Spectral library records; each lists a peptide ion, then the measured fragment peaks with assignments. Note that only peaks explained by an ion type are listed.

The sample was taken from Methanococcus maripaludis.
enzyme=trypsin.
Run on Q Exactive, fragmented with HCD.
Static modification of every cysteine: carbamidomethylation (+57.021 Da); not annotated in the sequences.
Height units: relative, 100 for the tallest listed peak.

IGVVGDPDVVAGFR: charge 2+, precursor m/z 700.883
120.081	9	F immonium
129.103	7	int GV-CO
143.118	3	a2
157.098	5	int GV
171.113	21	b2
171.150	8	int VV-CO
175.120	15	y1
199.145	4	int VV
213.088	5	int DP
228.135	2	int VAG
256.166	5	int GVV
270.182	41	b3
272.125	8	int VGD
312.156	5	int PDV
313.188	3	int GVVG
327.204	3	int VVAG
341.256	8	a4
369.252	3	b4
371.194	2	int VVGD
379.211	4	y3
430.736	8	y8++
450.247	9	y4
513.305	2	a6
541.301	3	b6
549.316	10	y5
648.385	19	y6
763.411	4	y7
860.465	100	y8
975.493	11	y9
1032.514	47	y10
1131.584	23	y11
1287.671	5	y13
Certainty: 99%

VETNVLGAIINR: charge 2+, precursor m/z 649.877
102.056	3	E immonium
175.119	10	y1
186.124	4	int NV-CO
188.103	2	int TN-CO
198.088	2	int TN-H2O
201.124	27	a2
213.087	4	int ET-H2O
213.160	2	int VL
214.119	4	int NV
216.098	27	int TN
229.119	35	b2
231.098	2	int ET
242.150	4	int LGA
272.136	4	y2-NH3
289.162	7	y2
312.155	4	b3-H2O
315.167	16	int TNV
327.131	5	int ETN-H2O
327.204	2	int NVL
330.166	5	b3
345.141	5	int ETN
355.234	3	int LGAI
385.220	3	y3-NH3
402.247	10	y3
416.214	4	a4
426.199	11	b4-H2O
427.181	4	b4-NH3
444.210	14	b4
515.284	5	a5
515.331	12	y4
525.268	3	b5-H2O
526.250	4	b5-NH3
543.279	10	b5
586.368	11	y5
626.362	2	y6-NH3
643.389	88	y6
739.450	3	y7-NH3
756.474	100	y7
855.542	20	y8
969.585	16	y9
1053.609	3	y10-NH3
1070.633	25	y10
1199.678	2	y11
Certainty: 99%

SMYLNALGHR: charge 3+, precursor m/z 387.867
86.097	57	L/I immonium
87.056	20	N immonium
104.054	11	M immonium
110.072	5	H immonium
136.076	100	Y immonium
156.593	3	y2++
158.093	7	y1-NH3
175.119	28	y1
185.104	2	y3++
186.088	4	int NA
191.085	55	a2
195.088	4	int GH
219.081	14	b2
228.135	7	int LN
249.160	51	int YL-CO
267.117	7	int MY-CO
277.154	12	int YL
295.112	2	int MY
299.172	7	int LNA
312.178	6	y2
334.186	6	y6++
352.174	4	y3-NH3
369.200	48	y3
382.144	5	b3
382.215	3	y7-NH3++
390.729	5	y7++
391.198	8	int YLN
462.235	3	int YLNA
465.259	2	y4-NH3
482.284	28	y4
553.322	24	y5
650.338	11	y6-NH3
667.365	61	y6
763.422	4	y7-NH3
780.449	14	y7
Certainty: 99%

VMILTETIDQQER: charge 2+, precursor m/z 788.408
158.093	6	y1-NH3
175.119	36	y1
197.129	12	int LT-H2O
199.181	10	int IL-CO
201.124	10	int ID-CO
203.122	45	a2
215.139	6	int LT
227.176	11	int IL
229.119	13	int ID
231.117	100	b2
245.132	9	int MI
258.109	6	int QE
344.201	34	b3
432.220	6	y3
560.281	28	y4
675.307	31	y5
889.438	48	y7
1000.481	6	y8-H2O
1001.475	7	y8-H2O M+1
1018.481	34	y8
1119.528	88	y9
1214.602	9	y10-H2O
1232.620	43	y10
1345.701	20	y11
Certainty: 99%